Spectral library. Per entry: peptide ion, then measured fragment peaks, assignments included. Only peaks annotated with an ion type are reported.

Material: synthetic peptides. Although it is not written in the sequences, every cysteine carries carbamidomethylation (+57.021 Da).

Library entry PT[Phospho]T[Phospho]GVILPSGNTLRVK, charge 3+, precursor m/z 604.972
181.0967 7 b2-H3PO4
279.0732 7 b2
362.1109 8 b3-H3PO4
394.2433 10 y7^2
477.7766 22 y9-NH3^2
486.2837 100 y9^2
518.2047 8 b5-H3PO4
542.8280 22 y10^2
572.3181 8 precursor-H3PO4^3
588.1820 7 a5
616.1786 23 b5
631.2849 38 b6-H3PO4
701.2673 9 a6
729.2596 23 b6
744.3680 25 b7-H3PO4
787.4796 12 y7
842.3457 7 b7
874.5092 54 y8
954.5333 8 y9-NH3
971.5624 94 y9
1084.6437 8 y10
1085.6471 8 y10 13C
Estimated confidence: 99%